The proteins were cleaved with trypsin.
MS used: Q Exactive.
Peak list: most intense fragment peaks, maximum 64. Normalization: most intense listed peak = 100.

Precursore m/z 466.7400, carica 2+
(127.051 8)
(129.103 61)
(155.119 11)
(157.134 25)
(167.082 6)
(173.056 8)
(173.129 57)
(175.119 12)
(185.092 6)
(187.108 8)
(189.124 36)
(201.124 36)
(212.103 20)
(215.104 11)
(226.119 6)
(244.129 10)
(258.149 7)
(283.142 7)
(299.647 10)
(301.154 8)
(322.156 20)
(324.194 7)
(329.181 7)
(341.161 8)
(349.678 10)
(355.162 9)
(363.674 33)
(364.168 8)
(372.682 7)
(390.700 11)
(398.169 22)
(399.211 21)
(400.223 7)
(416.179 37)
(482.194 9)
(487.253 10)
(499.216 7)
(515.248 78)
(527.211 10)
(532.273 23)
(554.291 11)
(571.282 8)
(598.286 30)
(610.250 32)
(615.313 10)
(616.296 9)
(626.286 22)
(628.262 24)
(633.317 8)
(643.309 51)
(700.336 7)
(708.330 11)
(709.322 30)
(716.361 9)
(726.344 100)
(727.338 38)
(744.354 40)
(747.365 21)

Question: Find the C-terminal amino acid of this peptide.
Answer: A (alanine).

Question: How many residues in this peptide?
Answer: Its length is 9 residues.

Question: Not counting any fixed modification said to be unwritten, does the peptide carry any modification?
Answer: None.

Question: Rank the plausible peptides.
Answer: GDKDVQTVA
Chance of being right: 99%

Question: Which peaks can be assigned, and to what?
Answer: 173.056 = b2, 173.129 = TV-CO internal, 187.108 = DV-CO internal, 189.124 = y2, 201.124 = TV internal, 215.104 = DV internal, 244.129 = DK internal, 283.142 = b3-H2O, 301.154 = b3, 322.156 = b6^2+, 329.181 = VQT internal, 363.674 = b7-H2O^2+, 364.168 = b7-NH3^2+, 372.682 = b7^2+, 398.169 = b4-H2O, 400.223 = y4-H2O, 416.179 = b4, 487.253 = a5, 515.248 = b5, 615.313 = a6, 626.286 = b6-NH3, 643.309 = b6, 716.361 = a7, 726.344 = b7-H2O, 744.354 = b7

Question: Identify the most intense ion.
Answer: Peak at m/z 726.344, assigned b7-H2O: the first 7 residues (GDKDVQT), charge 1+ after loss of water.

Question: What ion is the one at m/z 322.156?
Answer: That's b6^2+ at m/z 322.156, in other words the first 6 residues (GDKDVQ), charge 2+.